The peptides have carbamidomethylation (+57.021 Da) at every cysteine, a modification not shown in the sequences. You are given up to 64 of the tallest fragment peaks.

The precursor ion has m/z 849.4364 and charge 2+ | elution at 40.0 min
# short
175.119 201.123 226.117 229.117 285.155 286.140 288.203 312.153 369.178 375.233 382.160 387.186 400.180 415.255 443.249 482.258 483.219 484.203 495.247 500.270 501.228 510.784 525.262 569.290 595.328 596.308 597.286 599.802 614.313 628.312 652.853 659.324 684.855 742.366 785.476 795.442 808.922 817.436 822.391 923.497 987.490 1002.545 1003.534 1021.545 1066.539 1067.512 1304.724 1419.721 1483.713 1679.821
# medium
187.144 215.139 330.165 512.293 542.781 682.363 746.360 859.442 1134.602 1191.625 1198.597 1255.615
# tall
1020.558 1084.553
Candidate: TLDLGNPQLSM(+15.99)HSIR [0.99]
Mods: oxidation on M11
Formula: C71H120N22O24S
Observed mass: 1696.858 Da
Labelled peaks: 175.119 (y1); 288.203 (y2); 375.233 (y3); 512.293 (y4); 659.324 (y5); 746.360 (y6); 859.442 (y7); 1084.553 (y9); 542.781 (y9++); 1198.597 (y10); 599.802 (y10++); 1255.615 (y11); 628.312 (y11++); 684.855 (y12++); 742.366 (y13++); 215.139 (b2); 330.165 (b3); 443.249 (b4); 500.270 (b5); 614.313 (b6); 595.328 (y5-CH4SO); 682.363 (y6-CH4SO); 795.442 (y7-CH4SO); 923.497 (y8-CH4SO); 1020.558 (y9-CH4SO); 1066.539 (y9-H2O); 510.784 (y9-CH4SO++); 1134.602 (y10-CH4SO); 1191.625 (y11-CH4SO); 652.853 (y12-CH4SO++); 1419.721 (y13-CH4SO); 312.153 (b3-H2O); 482.258 (b5-H2O); 596.308 (b6-H2O); 597.286 (b6-NH3); 822.391 (b8-NH3); 187.144 (a2); 415.255 (a4); 817.436 (precursor-CH4SO++); 201.123 (int LS); 226.117 (int PQ); 229.117 (int LD); 285.155 (int LGN); 286.140 (int DLG); 400.180 (int DLGN)

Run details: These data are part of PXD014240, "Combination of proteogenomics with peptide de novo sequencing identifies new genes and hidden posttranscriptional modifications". Taxon: Sordaria macrospora. enzyme=trypsin.